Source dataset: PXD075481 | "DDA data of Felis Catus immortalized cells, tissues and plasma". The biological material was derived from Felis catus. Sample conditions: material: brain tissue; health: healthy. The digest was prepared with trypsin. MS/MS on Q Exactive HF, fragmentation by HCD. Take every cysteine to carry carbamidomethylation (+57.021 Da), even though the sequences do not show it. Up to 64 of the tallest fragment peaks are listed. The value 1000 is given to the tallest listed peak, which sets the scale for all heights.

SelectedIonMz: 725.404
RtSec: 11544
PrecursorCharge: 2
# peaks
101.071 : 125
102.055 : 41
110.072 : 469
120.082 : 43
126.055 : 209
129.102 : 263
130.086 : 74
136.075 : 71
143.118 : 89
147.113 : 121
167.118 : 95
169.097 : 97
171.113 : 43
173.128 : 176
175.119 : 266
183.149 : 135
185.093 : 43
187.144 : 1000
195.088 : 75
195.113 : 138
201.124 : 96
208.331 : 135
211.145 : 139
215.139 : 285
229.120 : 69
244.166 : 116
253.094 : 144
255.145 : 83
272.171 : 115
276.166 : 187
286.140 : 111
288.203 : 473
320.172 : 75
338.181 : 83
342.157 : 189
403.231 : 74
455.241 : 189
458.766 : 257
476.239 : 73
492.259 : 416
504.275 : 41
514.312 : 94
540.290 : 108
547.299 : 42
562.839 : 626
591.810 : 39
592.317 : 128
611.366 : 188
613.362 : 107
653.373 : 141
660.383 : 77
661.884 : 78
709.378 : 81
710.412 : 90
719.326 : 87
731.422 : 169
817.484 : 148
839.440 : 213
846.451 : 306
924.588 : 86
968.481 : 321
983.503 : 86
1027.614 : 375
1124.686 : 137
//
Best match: LDPPPLSLIVETR
Probability correct: 0.90
Chemical formula: C66H112N16O20
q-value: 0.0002
Species: Felis catus
Neutral mass: 1448.793 Da
Order taken from the database: L1-D2, P5-L6, S7-I9, V10-E11
Labelled peaks:
ion	m/z
y10++	562.839
y9	1027.614
y1	175.119
y11++	611.366
y2	276.166
y7	817.484
y10	1124.686
a2	201.124
y9++	514.312
b2	229.120
Imm-E	102.055
y4	504.275